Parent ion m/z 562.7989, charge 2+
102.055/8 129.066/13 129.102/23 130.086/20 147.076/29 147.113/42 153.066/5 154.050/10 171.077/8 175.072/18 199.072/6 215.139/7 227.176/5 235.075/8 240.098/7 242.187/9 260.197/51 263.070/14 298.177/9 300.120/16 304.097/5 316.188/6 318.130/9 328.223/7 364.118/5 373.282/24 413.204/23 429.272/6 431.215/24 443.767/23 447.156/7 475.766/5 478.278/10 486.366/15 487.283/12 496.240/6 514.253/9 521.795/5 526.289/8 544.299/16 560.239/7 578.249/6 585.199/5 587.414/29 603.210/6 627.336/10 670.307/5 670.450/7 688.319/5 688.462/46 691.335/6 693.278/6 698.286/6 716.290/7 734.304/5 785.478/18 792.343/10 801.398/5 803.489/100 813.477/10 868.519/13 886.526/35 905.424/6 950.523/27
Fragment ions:
147.11  y1
260.20  y2
373.28  y3
486.37  y4
587.41  y5
688.46  y6
803.49  y7
950.52  y8
475.77  y8^2+
175.07  b2
129.10  y1-18
130.09  y1-17
242.19  y2-18
670.45  y6-18
785.48  y7-18
886.53  y8-64
443.77  y8-64^2+
304.10  b3-18
688.32  b7-64
734.30  b7-18
801.40  b8-64
147.08  a2
215.14  int TL
227.18  int LI
235.08  int SM[Oxidation]
263.07  int M[Oxidation]D
298.18  int TTL-18
300.12  int DTT-18
316.19  int TTL
318.13  int DTT
328.22  int TLI
364.12  int M[Oxidation]DT
429.27  int TTLI
431.22  int DTTL
Plausible peptides:
#1 SSM[Oxidation]DTTLILK [99%]
Mods: oxidation on M3
Error: +3.3 ppm
Explained intensity: 72%
Protein's organism: Homo sapiens
Observed mass: 1123.583 Da
Order not fixed by the main ion series: none

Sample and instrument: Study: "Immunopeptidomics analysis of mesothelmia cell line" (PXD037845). Derived from Homo sapiens. No protease was used to prepare these peptides. Source instrument: Orbitrap Fusion.